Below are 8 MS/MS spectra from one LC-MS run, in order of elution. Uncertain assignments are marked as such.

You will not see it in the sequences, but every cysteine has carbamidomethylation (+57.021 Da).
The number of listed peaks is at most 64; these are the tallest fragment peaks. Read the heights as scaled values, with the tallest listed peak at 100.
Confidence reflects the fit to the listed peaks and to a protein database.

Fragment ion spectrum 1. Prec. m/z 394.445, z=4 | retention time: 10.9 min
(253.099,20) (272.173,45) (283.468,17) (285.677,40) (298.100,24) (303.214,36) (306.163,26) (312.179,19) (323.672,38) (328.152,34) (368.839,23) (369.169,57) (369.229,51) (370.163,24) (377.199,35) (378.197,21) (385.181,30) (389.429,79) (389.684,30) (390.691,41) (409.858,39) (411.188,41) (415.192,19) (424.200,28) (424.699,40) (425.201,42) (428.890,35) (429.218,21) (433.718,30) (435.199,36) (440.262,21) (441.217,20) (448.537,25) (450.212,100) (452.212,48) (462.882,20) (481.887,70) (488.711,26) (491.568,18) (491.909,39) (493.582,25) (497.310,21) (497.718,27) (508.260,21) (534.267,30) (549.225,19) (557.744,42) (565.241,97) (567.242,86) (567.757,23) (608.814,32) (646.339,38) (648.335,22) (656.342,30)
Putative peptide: TGMHSGIHPSEAPPR selected as M+1
Certainty: 0.99
Close rivals: -
Modified residues: none
Molecular formula: C66H104N22O21S
Theoretical neutral mass: 1572.7467 Da
Bonds covered: 7 of 14
Labelled peaks: y3 (369.229), y2 (272.173), b8^2+ (411.188), y12^3+ (428.890), y7^2+ (377.199), parent-H2O^4+ (389.684), y6 (656.342), b11^2+ (567.757), y4 (440.262), y14^3+ (491.568)

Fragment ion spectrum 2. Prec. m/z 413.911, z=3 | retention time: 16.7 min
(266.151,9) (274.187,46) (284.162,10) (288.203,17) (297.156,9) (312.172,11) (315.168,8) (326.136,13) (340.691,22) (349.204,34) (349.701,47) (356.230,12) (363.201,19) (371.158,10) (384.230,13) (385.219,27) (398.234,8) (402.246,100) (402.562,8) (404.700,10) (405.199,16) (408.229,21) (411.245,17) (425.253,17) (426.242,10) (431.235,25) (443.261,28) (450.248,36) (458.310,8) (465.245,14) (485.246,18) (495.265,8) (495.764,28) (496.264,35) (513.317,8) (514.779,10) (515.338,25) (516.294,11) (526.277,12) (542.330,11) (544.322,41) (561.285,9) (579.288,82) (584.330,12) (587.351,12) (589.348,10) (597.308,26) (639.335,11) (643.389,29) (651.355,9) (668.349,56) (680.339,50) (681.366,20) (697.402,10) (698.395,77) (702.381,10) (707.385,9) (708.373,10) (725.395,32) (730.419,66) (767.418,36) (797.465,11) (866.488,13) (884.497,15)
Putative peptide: KNLSVGS(-18.01)GLQVR
Certainty: 0.85
Close rivals: -
Modified residues: dehydration on S7
Molecular formula: C53H94N18O16
Theoretical neutral mass: 1238.7095 Da
Bonds covered: 6 of 11
Labelled peaks: y3 (402.246), y7 (698.395), y7^2+ (349.701), y2 (274.187), b8 (725.395), b4 (443.261), y3-NH3 (385.219), y7-NH3 (681.366), b8^2+ (363.201), b4-H2O (425.253), y9 (884.497), y9-H2O (866.488), b3 (356.230), y8 (797.465), b5 (542.330), a8 (697.402), b8-NH3 (708.373), internal-GS(-18.01)GL (297.156), b8-H2O (707.385), internal-NLS (315.168)

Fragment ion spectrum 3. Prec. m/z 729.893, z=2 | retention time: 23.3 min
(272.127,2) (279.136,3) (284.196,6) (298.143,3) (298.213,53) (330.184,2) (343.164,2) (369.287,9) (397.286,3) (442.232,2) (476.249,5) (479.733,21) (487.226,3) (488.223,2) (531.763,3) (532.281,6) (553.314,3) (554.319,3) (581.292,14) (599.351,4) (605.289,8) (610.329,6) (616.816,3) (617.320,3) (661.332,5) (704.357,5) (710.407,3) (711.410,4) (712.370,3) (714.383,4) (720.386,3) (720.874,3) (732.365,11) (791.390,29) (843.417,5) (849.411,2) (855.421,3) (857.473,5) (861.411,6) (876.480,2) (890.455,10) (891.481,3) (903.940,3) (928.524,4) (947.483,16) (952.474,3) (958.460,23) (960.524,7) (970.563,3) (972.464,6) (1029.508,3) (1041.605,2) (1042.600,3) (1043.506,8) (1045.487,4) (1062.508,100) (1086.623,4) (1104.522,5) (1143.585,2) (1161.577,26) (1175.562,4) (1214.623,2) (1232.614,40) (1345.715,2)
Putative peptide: ILAVN(+0.98)GVSVETEAR
Certainty: 0.99
Close rivals: -
Modified residues: deamidation on N5
Molecular formula: C62H107N17O23
Theoretical neutral mass: 1457.7726 Da
Bonds covered: 9 of 13
Labelled peaks: y10 (1062.508), b3 (298.213), y12 (1232.614), y7 (791.390), y11 (1161.577), y9 (947.483), y11^2+ (581.292), y8 (890.455), a4 (369.287), y5 (605.289), internal-LAV (284.196), y6 (704.357), y4 (476.249), y10-NH3 (1045.487), b4 (397.286), y10^2+ (531.763), y12^2+ iso1 (617.320), y12^2+ (616.816), internal-VN(+0.98)G (272.127), internal-AVN(+0.98)G (343.164)

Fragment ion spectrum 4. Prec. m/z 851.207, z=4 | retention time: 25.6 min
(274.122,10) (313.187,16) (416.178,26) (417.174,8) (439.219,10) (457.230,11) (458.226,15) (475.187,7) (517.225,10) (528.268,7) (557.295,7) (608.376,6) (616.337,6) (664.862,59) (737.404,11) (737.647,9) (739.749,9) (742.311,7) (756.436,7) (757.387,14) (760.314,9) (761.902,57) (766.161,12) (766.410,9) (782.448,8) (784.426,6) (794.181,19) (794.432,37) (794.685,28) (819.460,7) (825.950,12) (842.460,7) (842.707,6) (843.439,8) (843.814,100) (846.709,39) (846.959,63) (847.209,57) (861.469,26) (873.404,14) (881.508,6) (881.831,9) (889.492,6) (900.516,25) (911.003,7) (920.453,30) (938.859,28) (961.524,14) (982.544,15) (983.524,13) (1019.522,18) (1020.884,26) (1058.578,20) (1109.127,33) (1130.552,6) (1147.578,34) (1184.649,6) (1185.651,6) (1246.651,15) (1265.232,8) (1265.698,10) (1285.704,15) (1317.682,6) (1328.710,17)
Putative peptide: EVLDMDGLPSKPVVTVAKPTARPEDVGIPQSR
Certainty: 0.90
Close rivals: -
Modified residues: none
Molecular formula: C148H249N41O48S
Theoretical neutral mass: 3400.8024 Da
Bonds covered: 15 of 31
Labelled peaks: y24^3+ (843.814), parent-NH3^4+ (846.959), y14^2+ (761.902), parent-NH3^4+ iso1 (847.209), parent-H2O^4+ (846.709), y30^4+ iso1 (794.432), y21^2+ (1109.127), y27^3+ (938.859), y30^4+ iso2 (794.685), y16^2+ (861.469), y29^3+ (1020.884), y26^3+ (900.516), y30^3+ (1058.578), y30^4+ (794.181), internal-PSK (313.187), y28^3+ (982.544), b8 (873.404), y18^2+ (961.524), y15^2+ (825.950), b4 (457.230), b4-H2O (439.219), y21^3+ (739.749), b7 (760.314), y24^2+ (1265.232), y22^3+ (782.448), y7 (756.436), b7-H2O (742.311), y17^2+ (911.003), internal-LDMD (475.187), internal-PSKPVV (608.376), y25^3+ (881.508)

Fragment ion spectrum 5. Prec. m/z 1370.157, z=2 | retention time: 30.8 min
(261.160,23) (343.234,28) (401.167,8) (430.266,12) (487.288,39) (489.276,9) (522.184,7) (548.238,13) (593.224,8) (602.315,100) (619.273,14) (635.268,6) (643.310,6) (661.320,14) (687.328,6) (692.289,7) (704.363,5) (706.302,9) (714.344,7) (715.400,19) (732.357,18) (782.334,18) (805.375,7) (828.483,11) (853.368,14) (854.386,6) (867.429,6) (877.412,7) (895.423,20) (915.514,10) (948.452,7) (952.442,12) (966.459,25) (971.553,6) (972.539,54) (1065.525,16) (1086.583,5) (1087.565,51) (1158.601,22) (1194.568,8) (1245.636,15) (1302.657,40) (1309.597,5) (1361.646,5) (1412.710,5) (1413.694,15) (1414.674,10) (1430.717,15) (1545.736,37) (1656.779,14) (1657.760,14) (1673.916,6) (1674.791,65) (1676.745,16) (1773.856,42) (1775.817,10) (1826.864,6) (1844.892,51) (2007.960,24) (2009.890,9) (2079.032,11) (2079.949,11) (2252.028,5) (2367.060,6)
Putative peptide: unassigned

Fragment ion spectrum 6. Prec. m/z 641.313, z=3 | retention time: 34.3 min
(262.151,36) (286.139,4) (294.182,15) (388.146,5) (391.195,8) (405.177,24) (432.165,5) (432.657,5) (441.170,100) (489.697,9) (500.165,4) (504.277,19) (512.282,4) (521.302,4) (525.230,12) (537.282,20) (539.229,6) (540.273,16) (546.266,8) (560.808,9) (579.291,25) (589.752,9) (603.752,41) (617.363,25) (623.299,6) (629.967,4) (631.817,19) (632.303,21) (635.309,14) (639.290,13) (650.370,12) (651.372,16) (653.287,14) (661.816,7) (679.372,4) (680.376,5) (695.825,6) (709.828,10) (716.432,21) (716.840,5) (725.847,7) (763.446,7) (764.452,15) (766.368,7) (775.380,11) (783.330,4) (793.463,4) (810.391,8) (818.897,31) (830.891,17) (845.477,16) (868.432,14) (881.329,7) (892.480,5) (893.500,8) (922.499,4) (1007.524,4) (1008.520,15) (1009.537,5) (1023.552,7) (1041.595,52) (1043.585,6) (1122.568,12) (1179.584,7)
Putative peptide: GEVSVQAGDPVEVLLESR plus a potassium ion in place of a proton (+37.956 Da), site not determined
Certainty: 0.90
Close rivals: -
Labelled peaks: y9 (1041.595), y2 (262.151), y15^2+ (818.897), y16^3+ (579.291), y5 (617.363), y6 (716.432), y4 (504.277), y7 (845.477), y16^2+ (868.432), parent-H2O^3+ (635.309), y14^2+ (775.380), y15-NH3^2+ (810.391), y3 (391.195), y15^3+ (546.266), b9 (881.329), y13^2+ (725.847), y14-H2O^2+ (766.368), y12^2+ (661.816), y13-H2O^2+ (716.840), y9^2+ (521.302), b3 (286.139)

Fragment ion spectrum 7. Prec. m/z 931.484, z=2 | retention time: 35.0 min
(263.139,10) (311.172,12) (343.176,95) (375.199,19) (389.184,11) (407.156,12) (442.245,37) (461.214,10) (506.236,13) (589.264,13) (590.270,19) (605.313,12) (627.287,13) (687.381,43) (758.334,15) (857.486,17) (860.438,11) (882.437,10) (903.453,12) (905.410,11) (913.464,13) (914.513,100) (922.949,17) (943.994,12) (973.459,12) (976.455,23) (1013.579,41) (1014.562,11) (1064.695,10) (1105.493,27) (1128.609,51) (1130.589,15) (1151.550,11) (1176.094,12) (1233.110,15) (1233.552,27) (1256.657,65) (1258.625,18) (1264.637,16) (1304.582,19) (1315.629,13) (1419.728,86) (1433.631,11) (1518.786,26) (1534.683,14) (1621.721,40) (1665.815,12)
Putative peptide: GWVVYQDVGGLGAALAER selected as M+1
Certainty: 0.99
Close rivals: -
Modified residues: none
Molecular formula: C84H129N23O25
Theoretical neutral mass: 1859.9530 Da
Bonds covered: 9 of 17
Labelled peaks: y10 (914.513), b3 (343.176), y14 (1419.728), y13 (1256.657), y12 (1128.609), y7 (687.381), y11 (1013.579), b4 (442.245), y15 (1518.786), y3 (375.199), y9 (857.486), b5 (605.313), internal-YQD (407.156), internal-VY (263.139)

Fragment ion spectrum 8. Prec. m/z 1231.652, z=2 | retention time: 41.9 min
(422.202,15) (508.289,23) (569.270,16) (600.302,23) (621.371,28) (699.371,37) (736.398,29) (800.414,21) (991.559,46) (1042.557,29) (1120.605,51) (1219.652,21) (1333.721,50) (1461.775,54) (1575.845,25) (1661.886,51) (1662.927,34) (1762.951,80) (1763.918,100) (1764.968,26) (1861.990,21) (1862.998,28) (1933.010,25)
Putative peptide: GTLEQAVTSLQNVEGVVDLGLYR selected as M+1
Certainty: 0.99
Close rivals: -
Modified residues: none
Molecular formula: C107H177N29O37
Theoretical neutral mass: 2460.2860 Da
Bonds covered: 12 of 22
Labelled peaks: y16 (1762.951), y13 (1461.775), y10 (1120.605), y15 (1661.886), y12 (1333.721), y9 (991.559), b7 (699.371), y6 (736.398), y5 (621.371), y17 iso1 (1862.998), y18 (1933.010), y4 (508.289), b6 (600.302), y17 (1861.990), y11 (1219.652), b8 (800.414)

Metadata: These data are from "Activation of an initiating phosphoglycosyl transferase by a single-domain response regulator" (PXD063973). organism=Myxococcus xanthus DK 1622. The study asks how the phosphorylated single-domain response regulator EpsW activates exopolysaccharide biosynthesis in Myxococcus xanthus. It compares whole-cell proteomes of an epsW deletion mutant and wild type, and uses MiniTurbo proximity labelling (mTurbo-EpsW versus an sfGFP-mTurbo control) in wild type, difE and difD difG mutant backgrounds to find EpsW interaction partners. Experimental condition: strain: DK1622 background; material: cells. Digestion enzyme: trypsin. Which instrument and fragmentation? Orbitrap Exploris 480 and HCD.